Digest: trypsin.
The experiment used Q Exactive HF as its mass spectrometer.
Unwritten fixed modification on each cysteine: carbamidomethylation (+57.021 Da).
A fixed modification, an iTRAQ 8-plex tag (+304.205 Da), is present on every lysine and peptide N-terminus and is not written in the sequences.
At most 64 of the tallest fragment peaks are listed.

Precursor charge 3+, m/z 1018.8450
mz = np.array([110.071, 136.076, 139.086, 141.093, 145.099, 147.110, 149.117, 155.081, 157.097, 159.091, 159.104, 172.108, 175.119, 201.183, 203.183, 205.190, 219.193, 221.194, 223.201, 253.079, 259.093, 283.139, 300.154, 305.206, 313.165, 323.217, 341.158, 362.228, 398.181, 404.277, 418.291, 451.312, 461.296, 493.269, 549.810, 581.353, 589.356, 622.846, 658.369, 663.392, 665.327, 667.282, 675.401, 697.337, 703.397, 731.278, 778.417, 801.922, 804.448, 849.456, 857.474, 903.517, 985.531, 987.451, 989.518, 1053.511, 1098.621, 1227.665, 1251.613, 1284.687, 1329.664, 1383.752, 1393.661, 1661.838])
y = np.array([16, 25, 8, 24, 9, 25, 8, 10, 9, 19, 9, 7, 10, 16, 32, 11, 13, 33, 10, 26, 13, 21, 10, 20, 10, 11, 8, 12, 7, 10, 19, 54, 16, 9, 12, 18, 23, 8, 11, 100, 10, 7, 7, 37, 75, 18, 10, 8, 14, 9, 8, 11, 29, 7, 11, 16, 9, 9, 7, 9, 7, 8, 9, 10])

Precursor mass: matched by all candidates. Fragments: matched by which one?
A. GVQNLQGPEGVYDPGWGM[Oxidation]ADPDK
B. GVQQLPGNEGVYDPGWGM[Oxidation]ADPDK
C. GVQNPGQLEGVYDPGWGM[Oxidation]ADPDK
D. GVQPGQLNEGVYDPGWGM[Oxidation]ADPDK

Answer C: GVQNPGQLEGVYDPGWGM[Oxidation]ADPDK.

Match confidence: probable, 95%
Annotation:
451.31,y1+
663.39,y3+
778.42,y4+
849.46,y5+
1053.51,y7+
1393.66,y10+
697.34,y10++
362.23,b1+
461.30,b2+
589.36,b3+
703.40,b4+
857.47,b6+
985.53,b7+
1098.62,b8+
1227.67,b9+
1284.69,b10+
1383.75,b11+
1661.84,b13+
989.52,y7-CH4SO+
1329.66,y10-CH4SO+
675.40,a4+
155.08,int PG
157.10,int GV
283.14,int PGQ
300.15,int LEG
341.16,int PGW
398.18,int PGWG
136.08,imm. Y
159.09,imm. W